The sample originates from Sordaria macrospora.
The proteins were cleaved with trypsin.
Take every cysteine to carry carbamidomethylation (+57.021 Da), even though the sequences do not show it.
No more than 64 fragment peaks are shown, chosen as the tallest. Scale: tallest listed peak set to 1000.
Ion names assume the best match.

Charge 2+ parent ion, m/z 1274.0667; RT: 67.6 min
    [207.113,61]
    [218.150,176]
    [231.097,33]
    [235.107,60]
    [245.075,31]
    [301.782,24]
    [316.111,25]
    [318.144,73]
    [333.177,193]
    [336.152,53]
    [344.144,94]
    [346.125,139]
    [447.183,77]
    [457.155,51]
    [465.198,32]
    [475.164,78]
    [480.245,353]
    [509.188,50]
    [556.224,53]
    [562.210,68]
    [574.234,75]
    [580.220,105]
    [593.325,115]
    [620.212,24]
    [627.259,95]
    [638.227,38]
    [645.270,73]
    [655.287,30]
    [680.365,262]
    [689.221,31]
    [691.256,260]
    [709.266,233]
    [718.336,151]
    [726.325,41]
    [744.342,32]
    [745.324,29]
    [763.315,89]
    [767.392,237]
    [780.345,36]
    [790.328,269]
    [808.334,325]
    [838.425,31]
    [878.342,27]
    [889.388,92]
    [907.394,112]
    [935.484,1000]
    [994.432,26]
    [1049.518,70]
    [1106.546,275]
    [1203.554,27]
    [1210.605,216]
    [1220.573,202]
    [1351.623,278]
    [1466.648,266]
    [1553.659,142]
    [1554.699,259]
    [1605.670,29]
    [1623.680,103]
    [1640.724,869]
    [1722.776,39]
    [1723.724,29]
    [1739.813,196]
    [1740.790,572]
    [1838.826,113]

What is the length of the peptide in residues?
The peptide has 24 residues.

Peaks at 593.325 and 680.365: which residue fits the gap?
The gap amounts to 87.040; the matching residue is serine (S) at residue mass 87.032.

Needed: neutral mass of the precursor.
Take the m/z, subtract 1.00728, multiply what remains by 2, and you get 2546.119 Da.

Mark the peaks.
207.113,a2
218.150,y2
231.097,int(TE)
235.107,b2
245.075,int(ED)
318.144,b3-H2O
333.177,y3
336.152,b3
344.144,int(DEV)
346.125,int(TED)
447.183,b4-H2O
465.198,b4
475.164,int(TEDE)
480.245,y4
509.188,int(YTED)
562.210,b5-H2O
580.220,b5
593.325,y5
680.365,y6
691.256,b6-H2O
709.266,b6
767.392,y7
790.328,b7-H2O
808.334,b7
838.425,y8
889.388,b8-H2O
907.394,b8
935.484,y9
994.432,b9
1049.518,y10
1106.546,y11
1203.554,y12-NH3
1220.573,y12
1351.623,y13
1466.648,y14
1623.680,y16-NH3
1640.724,y16
1722.776,y17-NH3
1739.813,y17
1838.826,y18

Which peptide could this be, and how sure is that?
AYTEDEVVSSDMNGNPASSIFDAK
Estimated probability: 99%
Other possibilities: none found

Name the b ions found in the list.
b2, b3, b4, b5, b6, b7, b8 and b9.

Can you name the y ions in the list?
y2, y3, y4, y5, y6, y7, y8, y9, y10, y11, y12, y13, y14, y16, y17 and y18.